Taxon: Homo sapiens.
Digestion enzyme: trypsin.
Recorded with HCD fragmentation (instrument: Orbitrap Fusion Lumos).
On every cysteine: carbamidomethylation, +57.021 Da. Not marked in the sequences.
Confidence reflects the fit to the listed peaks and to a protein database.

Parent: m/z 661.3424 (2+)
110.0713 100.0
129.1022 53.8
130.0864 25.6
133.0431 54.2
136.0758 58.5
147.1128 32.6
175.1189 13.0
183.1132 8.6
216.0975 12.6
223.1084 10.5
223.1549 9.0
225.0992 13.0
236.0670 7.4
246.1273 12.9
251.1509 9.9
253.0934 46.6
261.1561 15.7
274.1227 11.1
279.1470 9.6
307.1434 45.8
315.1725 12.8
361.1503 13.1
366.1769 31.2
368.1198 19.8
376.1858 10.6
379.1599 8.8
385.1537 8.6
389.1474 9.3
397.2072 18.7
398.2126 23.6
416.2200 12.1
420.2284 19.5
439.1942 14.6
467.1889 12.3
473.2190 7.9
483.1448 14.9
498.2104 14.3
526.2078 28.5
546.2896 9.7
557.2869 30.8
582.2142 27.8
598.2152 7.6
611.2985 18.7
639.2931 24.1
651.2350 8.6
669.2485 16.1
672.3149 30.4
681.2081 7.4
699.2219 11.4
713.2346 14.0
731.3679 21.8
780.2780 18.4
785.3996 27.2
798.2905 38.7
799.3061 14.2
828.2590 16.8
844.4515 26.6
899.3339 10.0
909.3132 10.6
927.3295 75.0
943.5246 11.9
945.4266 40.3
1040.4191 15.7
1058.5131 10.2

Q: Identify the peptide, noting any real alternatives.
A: YSQVLANGLDNK [secure, 99%]

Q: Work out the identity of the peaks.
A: 147.1128 is y1, 261.1561 is y2, 376.1858 is y3, 546.2896 is y5, 731.3679 is y7, 844.4515 is y8, 943.5246 is y9, 379.1599 is b3, 129.1022 is y1-18, 130.0864 is y1-17, 361.1503 is b3-18, 223.1084 is a2, 136.0758 is Y immonium
Likely co-fragmented peptide: VDDHDSEEICLDHLCK, 3+, precursor 662.28. Ions: 307.1434 is y2, 420.2284 is y3, 467.1889 is b4, 557.2869 is y4, 582.2142 is b5, 669.2485 is b6, 672.3149 is y5, 785.3996 is y6, 798.2905 is b7, 927.3295 is b8, 945.4266 is y7, 1040.4191 is b9, 1058.5131 is y8